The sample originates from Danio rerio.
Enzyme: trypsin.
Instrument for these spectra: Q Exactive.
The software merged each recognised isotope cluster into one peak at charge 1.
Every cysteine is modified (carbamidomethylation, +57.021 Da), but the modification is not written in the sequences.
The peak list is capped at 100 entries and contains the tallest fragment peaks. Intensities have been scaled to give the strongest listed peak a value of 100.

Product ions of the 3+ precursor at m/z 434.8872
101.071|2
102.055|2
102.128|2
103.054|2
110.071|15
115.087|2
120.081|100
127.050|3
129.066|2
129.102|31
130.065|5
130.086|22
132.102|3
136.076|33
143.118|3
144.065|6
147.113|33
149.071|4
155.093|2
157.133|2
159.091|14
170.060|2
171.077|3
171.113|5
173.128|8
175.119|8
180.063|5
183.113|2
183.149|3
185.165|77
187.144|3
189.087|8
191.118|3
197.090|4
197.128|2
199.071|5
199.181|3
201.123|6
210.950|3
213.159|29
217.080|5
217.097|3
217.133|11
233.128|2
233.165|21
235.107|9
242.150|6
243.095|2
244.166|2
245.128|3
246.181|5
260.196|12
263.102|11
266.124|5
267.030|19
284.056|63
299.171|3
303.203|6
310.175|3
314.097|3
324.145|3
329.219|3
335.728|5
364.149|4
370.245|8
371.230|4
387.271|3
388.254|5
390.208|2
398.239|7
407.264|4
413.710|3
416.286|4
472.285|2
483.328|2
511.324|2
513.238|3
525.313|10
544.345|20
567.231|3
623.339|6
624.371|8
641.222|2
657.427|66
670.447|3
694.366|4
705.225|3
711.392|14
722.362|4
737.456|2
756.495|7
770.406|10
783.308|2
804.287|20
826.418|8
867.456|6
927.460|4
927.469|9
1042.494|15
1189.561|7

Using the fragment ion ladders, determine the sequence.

The precursor has m/z 434.8872 and charge 3+, which gives a neutral mass of 1301.640 Da.

y series, read from the C-terminus, beginning at water plus a proton (19.018):
y1 147.113: +128.095 = K
y2 260.196: +113.083 = L/I
y3 388.254: +128.058 = Q
y4 525.313: +137.059 = H
y5 711.392: +186.079 = W
y6 826.418: +115.026 = D
y7 927.469: +101.051 = T
y8 1042.494: +115.025 = D
y9 1189.561: +147.067 = F
Gap from the last y ion to MH+: 113.09 = L/I

The match is the peptide LFDTDWHQLK. Its calculated mass is 1301.640 Da. Telling L from I takes more than these masses.

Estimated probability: 0.99
Annotation: imm Q (101.071), imm H (110.071), imm F (120.081), y(1)-H2O (129.102), y(1)-NH3 (130.086), y(1) (147.113), imm W (159.091), a(2) (233.165), y(2) (260.196), int FDT (364.149), y(3)-H2O (370.245), y(3)-NH3 (371.230), y(3) (388.254), y(6)^2+ (413.710), y(8)-NH3^2+ (513.238), y(4) (525.313), int DWHQ (567.231), y(5)-NH3 (694.366), y(5) (711.392), y(6) (826.418), y(7) (927.469), y(8) (1042.494), y(9) (1189.561)